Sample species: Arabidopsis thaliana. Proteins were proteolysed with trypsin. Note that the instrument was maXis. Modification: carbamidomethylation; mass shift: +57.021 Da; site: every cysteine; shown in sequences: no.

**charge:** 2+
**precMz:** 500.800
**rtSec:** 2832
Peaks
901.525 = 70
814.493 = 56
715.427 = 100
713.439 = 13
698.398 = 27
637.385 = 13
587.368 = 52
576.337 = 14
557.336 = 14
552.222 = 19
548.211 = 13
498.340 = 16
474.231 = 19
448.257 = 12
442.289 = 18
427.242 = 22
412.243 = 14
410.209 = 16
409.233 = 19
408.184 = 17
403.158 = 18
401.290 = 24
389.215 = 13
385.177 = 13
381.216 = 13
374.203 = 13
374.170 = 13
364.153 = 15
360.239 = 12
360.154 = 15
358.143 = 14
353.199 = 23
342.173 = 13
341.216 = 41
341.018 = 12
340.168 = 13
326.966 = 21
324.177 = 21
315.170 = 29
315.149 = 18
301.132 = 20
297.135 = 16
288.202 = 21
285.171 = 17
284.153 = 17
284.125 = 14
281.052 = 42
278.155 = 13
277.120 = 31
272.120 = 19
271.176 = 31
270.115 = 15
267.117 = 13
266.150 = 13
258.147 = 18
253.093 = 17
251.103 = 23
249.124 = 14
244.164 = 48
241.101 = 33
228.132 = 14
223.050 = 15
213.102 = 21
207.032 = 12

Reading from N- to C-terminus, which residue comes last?
Arginine [R].

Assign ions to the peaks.
271.18 y2-17 | 288.20 y2 | 401.29 y3 | 587.37 y4 | 698.40 y5-17 | 715.43 y5 | 814.49 y6 | 901.53 y7

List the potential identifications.
VSVQWILR, 0.99

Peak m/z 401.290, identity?
m/z 401.290 is identified as y3, representing the last 3 residues (ILR), charge 1+.

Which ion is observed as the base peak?
The peak at m/z 715.427 belongs to y5, i.e. the last 5 residues (QWILR), charge 1+.